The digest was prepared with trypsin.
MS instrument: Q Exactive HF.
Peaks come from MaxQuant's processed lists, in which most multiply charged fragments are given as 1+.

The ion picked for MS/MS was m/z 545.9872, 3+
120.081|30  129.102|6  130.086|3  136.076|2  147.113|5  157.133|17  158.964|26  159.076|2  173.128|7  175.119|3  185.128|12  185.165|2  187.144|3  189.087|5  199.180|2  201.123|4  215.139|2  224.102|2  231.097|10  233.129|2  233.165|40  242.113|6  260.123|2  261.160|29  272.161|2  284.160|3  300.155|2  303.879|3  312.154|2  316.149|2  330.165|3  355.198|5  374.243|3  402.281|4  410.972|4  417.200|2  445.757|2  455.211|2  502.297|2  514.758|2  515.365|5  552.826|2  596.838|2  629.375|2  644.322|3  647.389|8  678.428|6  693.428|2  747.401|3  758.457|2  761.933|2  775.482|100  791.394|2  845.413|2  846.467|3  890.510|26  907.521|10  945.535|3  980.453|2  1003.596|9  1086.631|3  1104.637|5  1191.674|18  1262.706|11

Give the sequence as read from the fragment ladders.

The precursor at m/z 545.9872, charge 3+, has a neutral mass of 1634.940 Da.

y series read C-terminus first; origin at water plus a proton (19.018):
y1 147.113: +128.095 = K
y3 402.281: +255.168 = maybe R + V; order not shown
y4 515.365: +113.084 = L/I
y5 678.428: +163.063 = Y
y6 775.482: +97.054 = P
y7 890.510: +115.028 = D
y8 1003.596: +113.086 = L/I
y9 1104.637: +101.041 = T
y10 1191.674: +87.037 = S
y11 1262.706: +71.032 = A
Between the last y ion and the whole peptide (MH+): 373.24 = a gap of unknown composition

b series read N-terminus first; origin at a proton (1.007):
b2 261.160: +260.153 = maybe F + L/I; order not shown
b3 374.243: +113.083 = L/I

Result: [260.153 Da]LASTLDPYL[255.168 Da]K, incomplete where a mass is shown. Mass does not tell L from I, so L stands for either.

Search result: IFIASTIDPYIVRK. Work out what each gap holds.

The gap of 260.153 is IF, calculated 260.152.
The gap of 255.168 is VR, calculated 255.170.
Calculated mass 1634.940 Da; observed 1634.940 Da.

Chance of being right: 99%
Assigned peaks:
120.081,imm(F)
129.102,y1-H2O
130.086,y1-NH3
136.076,imm(Y)
147.113,y1
157.133,int. IA-CO
159.076,int. AS
185.128,int. IA
187.144,int. TI-CO
189.087,int. ST
215.139,int. TI
233.165,a2
242.113,int. AST-H2O
260.123,int. AST
261.160,b2
272.161,int. IAS
312.154,int. TID-H2O
330.165,int. TID
374.243,b3
402.281,y3
417.200,int. STID
445.757,y7 2+
502.297,y8 2+
515.365,y4
552.826,y9 2+
629.375,int. PYIVR
678.428,y5
758.457,y6-NH3
761.933,y13 2+
775.482,y6
890.510,y7
1003.596,y8
1086.631,y9-H2O
1104.637,y9
1191.674,y10
1262.706,y11